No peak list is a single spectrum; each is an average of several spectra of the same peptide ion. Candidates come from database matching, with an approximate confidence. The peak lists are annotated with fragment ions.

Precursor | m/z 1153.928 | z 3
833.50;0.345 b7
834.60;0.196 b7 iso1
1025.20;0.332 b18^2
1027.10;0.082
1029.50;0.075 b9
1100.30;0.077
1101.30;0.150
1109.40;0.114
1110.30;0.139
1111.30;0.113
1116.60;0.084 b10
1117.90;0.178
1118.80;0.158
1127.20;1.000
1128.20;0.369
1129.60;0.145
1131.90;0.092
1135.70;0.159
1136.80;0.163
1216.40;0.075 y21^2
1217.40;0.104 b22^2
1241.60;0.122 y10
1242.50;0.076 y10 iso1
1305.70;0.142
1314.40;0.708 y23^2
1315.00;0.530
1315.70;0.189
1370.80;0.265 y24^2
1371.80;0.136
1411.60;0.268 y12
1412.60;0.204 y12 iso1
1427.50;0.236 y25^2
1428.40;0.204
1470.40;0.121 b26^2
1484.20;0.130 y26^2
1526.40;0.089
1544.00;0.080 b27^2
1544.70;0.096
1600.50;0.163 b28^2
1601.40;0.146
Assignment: LKDHLLIPVSNSEMEKVDGLLTC(+57.02)C(+57.02)SVFINK
Probability correct: 0.90
Next best: -
Mods: carbamidomethylation on C23 and carbamidomethylation on C24 | Molecular formula: C151H251N39O47S3 | Theoretical neutral mass: 3458.7612 Da | Intensity explained: 45% | Order taken from the database: L1-H4, P8-V9, N11-D18, G19-L20, L21-T22, C23-V26, N29-K30

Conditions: The sample under study is from Rattus norvegicus. Fragmentation technique: CID. The fragment scans are low resolution (about ±0.5 m/z).